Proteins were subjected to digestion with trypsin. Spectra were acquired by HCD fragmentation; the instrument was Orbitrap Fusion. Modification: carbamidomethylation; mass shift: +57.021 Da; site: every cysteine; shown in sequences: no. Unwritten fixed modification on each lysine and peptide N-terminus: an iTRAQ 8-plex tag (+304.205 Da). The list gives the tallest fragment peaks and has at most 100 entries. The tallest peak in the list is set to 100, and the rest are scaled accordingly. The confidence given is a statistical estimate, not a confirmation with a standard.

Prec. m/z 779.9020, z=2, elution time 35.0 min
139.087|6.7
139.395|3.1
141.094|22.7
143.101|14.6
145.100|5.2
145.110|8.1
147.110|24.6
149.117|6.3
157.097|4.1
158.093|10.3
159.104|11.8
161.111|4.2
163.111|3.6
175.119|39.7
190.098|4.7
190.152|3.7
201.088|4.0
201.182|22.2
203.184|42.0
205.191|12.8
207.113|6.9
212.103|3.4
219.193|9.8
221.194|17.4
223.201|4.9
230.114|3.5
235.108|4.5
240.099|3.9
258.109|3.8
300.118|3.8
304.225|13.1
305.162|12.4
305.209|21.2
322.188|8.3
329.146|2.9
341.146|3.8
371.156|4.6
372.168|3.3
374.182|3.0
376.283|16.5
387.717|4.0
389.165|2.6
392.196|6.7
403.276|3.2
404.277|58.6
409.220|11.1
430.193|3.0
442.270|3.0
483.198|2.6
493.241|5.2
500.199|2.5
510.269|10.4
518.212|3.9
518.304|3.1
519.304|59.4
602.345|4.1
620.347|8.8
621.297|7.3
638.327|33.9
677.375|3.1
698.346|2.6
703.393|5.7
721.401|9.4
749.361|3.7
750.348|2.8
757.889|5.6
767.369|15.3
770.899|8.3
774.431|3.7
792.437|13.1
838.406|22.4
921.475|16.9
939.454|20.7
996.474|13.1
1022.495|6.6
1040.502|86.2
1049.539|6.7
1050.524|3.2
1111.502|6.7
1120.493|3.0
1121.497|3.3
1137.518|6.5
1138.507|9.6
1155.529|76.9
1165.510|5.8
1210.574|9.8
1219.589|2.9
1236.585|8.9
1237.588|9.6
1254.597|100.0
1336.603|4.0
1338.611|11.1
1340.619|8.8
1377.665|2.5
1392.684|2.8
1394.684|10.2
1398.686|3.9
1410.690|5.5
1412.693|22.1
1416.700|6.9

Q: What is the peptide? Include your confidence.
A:
- VDTTAEQTSFR, 99%

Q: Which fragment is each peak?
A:
  175.119 y1 +R
  322.188 y2 +F
  409.220 y3 +S
  510.269 y4 +T
  638.327 y5 +Q
  767.369 y6 +E
  838.406 y7 +A
  939.454 y8 +T
  1040.502 y9 +T
  1155.529 y10 +D
  519.304 b2 +VD
  721.401 b4 +TT
  792.437 b5 +A
  1049.539 b7 +EQ
  158.093 y1-NH3
  305.162 y2-NH3
  392.196 y3-NH3
  493.241 y4-NH3
  621.297 y5-NH3
  749.361 y6-H2O
  750.348 y6-NH3
  1022.495 y9-H2O
  1137.518 y10-H2O
  1138.507 y10-NH3
  602.345 b3-H2O
  703.393 b4-H2O
  774.431 b5-H2O
  376.283 a1
  770.899 precursor-H2O^2
  201.088 int(AE)
  207.113 int(SF-CO)
  212.103 int(QT-H2O)
  230.114 int(QT)
  235.108 int(SF)
  240.099 int(EQ-H2O)
  258.109 int(EQ)
  329.146 int(AEQ)
  389.165 int(DTTA)
  430.193 int(TAEQ)

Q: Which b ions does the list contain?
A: b2, b4, b5 and b7.

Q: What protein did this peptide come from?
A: Titin (A0A480SN35), residues 7820 to 7830 (other genes whose proteins hold it: 18).